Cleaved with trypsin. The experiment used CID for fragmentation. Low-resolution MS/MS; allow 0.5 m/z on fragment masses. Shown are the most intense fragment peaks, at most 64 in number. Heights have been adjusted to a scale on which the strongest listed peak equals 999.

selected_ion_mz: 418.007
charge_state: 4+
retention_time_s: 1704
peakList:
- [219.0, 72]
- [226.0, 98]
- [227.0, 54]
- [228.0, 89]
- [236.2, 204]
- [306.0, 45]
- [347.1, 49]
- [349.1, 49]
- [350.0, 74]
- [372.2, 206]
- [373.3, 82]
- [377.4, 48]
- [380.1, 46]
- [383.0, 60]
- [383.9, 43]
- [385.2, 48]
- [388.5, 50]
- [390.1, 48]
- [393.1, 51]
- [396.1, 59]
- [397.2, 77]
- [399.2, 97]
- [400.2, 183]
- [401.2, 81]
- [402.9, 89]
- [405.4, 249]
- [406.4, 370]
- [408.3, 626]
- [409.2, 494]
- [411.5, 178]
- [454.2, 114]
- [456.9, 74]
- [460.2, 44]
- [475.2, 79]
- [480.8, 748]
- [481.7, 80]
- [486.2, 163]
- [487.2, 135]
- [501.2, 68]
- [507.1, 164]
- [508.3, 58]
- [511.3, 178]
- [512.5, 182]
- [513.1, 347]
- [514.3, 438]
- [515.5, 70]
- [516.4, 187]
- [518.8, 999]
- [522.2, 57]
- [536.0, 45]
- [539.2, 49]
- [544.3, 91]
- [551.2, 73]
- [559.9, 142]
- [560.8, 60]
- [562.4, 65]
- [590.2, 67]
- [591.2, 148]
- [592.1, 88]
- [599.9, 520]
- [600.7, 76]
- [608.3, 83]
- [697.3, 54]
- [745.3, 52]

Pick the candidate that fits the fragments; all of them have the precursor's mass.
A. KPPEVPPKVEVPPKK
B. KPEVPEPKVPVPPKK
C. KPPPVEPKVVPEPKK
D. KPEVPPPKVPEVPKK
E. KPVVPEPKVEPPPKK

D fits best. Ion matches (b and y): 18 for A, 15 for B, 17 for C, 22 for D and 8 for E.

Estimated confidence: 99%
Fragment ions:
372.2: y3
236.2: y4++
697.3: y6
399.2: y7++
511.3: y9++
559.9: y10++
608.3: y11++
514.3: y14+++
226.0: b2
551.2: b5
745.3: b7
599.9: b11++